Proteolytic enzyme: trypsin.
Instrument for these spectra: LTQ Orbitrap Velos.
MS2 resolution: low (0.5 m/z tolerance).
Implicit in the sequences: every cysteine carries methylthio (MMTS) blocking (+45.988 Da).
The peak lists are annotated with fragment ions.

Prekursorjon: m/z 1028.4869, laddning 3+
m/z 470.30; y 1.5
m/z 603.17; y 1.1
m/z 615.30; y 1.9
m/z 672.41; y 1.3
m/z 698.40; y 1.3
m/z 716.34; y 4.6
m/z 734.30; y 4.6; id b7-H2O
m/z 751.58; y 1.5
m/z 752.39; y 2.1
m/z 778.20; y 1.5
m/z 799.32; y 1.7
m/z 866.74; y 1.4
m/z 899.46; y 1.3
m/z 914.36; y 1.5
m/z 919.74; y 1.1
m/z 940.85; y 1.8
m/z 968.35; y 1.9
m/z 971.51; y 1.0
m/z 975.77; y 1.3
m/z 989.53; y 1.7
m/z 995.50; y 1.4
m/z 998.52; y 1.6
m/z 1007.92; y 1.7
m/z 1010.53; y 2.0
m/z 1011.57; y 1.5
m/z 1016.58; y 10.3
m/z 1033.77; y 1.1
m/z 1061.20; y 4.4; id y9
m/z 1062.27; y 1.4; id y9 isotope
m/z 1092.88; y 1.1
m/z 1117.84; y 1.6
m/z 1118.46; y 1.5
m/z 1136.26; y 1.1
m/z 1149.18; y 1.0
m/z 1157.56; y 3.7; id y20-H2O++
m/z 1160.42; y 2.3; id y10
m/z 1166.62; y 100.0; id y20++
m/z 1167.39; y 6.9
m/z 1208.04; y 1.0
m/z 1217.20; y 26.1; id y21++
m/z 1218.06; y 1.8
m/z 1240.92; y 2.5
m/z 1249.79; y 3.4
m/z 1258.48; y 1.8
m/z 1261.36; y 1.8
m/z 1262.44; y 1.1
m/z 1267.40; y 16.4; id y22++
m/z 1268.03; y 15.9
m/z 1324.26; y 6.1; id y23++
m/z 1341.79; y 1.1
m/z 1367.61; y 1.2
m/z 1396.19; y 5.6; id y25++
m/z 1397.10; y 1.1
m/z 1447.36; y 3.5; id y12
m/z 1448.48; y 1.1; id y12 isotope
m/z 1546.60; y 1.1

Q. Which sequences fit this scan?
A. YEGSLTTPPCLETVVWTVFDDTLHASR, confident

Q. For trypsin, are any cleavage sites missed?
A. None were missed.

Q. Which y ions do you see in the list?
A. y9, y10, y12, y20, y21, y22, y23 and y25.

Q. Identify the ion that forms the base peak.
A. The signal at m/z 1166.62 is annotated y20++: the last 20 residues (PPCLETVVWTVFDDTLHASR), charge 2+.